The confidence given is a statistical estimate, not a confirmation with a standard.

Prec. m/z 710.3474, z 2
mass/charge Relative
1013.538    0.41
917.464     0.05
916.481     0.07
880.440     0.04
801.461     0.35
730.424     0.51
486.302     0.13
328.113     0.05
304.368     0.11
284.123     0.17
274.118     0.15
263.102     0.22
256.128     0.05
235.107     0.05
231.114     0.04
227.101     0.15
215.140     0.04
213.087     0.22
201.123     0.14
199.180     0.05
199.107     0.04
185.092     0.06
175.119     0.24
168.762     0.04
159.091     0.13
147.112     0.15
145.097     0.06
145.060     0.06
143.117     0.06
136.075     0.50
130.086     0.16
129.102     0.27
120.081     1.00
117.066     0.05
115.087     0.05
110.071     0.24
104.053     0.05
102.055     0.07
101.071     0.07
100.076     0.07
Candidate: GSFDPDAPFPTLR
Certainty: 0.99
Molecular formula: C65H94N16O20
Mass error: -2.0 ppm
Bond coverage: 7 of 12
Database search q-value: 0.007
Source protein: Uncharacterized protein (PCOR1329_LOCUS80813, A0ABN9XXN6)
Precursor neutral mass: 1418.680 Da
Residues whose order the peaks leave open: G1-S2, F3-D4, P8-F9, P10-L12
Ion assignments:
y1+	175.119
y4+	486.302
y6+	730.424
y7+	801.461
y8+	916.481
y9+	1013.538
b2+	145.060
b3-H2O+	274.118
a2+	117.066
internal DP-CO	185.092
internal PT	199.107
internal DP	213.087
internal TL	215.140
internal SF	235.107
internal FD	263.102
internal PDA	284.123
internal DPD	328.113
immonium F	120.081

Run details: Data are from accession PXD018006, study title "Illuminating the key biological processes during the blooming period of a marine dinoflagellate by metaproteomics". Sampled organism(s): Prorocentrum donghaiense. Recorded for this sample: material: cells (field phytoplankton); setting: coastal sea, dinoflagellate bloom area; extract: tryptic peptides, high-pH reversed-phase fraction. Digestion was done with trypsin. Instrument and fragmentation method: Q Exactive HF, HCD.